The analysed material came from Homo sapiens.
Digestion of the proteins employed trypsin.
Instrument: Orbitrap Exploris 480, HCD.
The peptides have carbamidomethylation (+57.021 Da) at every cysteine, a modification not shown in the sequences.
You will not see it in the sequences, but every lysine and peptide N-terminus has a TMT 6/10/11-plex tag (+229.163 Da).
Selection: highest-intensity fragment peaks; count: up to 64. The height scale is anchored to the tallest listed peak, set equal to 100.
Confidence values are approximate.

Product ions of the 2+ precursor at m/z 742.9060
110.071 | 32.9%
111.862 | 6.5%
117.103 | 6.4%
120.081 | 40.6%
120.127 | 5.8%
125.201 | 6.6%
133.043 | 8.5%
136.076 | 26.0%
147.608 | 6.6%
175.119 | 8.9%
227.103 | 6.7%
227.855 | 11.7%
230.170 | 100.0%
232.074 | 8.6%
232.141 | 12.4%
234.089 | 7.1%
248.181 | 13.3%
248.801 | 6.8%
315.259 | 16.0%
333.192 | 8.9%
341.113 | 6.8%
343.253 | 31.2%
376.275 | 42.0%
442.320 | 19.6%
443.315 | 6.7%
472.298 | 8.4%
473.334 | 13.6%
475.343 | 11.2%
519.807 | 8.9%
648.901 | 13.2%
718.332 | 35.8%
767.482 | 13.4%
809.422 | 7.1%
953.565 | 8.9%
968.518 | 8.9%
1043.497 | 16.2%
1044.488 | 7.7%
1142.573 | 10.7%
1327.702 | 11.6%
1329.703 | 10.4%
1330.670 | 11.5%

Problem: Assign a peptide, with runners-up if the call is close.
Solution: IVPLDWNGEGR
Match probability: 99%
Also possible: -

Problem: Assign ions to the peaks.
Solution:
175.119  y1 +R
232.141  y2 +G
718.332  y6
1043.497  y9 +PLD
1142.573  y10 +V
343.253  b1 +I
442.320  b2 +V
767.482  b5 +PLD
953.565  b6 +W
315.259  a1
230.170  tag ion

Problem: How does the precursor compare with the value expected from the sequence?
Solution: Referenced to the computed m/z of 742.9066, the error is -0.8 ppm.

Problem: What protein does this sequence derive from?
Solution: Contactin-associated protein-like 2 (CNTNAP2, Q9UHC6), residues 161 to 171.

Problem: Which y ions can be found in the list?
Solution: y1, y2, y6, y9 and y10.

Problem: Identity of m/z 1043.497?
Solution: The peak at m/z 1043.497 is assigned to y9, which represents the last 9 residues (PLDWNGEGR), charge 1+.